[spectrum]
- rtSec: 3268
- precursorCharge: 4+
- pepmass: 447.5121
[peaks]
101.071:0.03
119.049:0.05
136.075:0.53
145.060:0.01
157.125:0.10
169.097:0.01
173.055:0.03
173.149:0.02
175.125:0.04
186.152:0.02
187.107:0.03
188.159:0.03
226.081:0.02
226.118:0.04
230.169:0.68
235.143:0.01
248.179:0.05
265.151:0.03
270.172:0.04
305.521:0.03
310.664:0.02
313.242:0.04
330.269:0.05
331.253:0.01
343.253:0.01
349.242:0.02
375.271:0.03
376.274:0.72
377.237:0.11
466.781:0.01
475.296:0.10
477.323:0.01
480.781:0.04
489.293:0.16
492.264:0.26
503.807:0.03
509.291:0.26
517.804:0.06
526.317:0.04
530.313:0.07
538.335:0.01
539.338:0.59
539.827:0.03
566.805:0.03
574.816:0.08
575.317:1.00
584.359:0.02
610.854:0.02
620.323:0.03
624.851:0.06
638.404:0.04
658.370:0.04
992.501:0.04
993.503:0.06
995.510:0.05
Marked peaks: 376.27: y1, 539.34: y2, 270.17: y2^2, 638.40: y3, 584.36: y6^2, 377.24: b1, 492.26: b2, 620.32: b3, 489.29: b4^2, 517.80: b5^2, 575.32: b6^2, 624.85: b7^2, 480.78: b4-NH3^2, 509.29: b5-NH3^2, 566.81: b6-NH3^2, 349.24: a1, 145.06: GD-CO internal, 173.06: GD internal, 530.31: K[TMT6plex]GD internal, 658.37: DQK[TMT6plex]G internal, 101.07: imm. Q, 136.08: imm. Y, 230.17: tag ion
Best hit: [TMT6plex]-FDQK[TMT6plex]GDVYK[TMT6plex] (prob. 0.99)
PTMs: a TMT 6/10/11-plex tag on the N-terminus, a TMT 6/10/11-plex tag on K4 and a TMT 6/10/11-plex tag on K9
Bonds covered: 8 of 8
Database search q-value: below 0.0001
Protein: Lipoamide acyltransferase component of branched-chain alpha-keto acid dehydrogenase complex, mitochondrial (Dbt, P53395)
Measured neutral mass: 1786.019 Da

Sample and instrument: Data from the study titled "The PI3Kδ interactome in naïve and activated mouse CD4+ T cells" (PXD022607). The biological source of the sample is Mus musculus. Conditions of this sample: material: CD4+ T cell blasts; extract: streptavidin affinity purification; mixed: p110δ-AviTag vs control pull-down, unstimulated vs TCR-stimulated. Digestion of the proteins employed trypsin. How were the spectra acquired? On Q Exactive Plus, using HCD.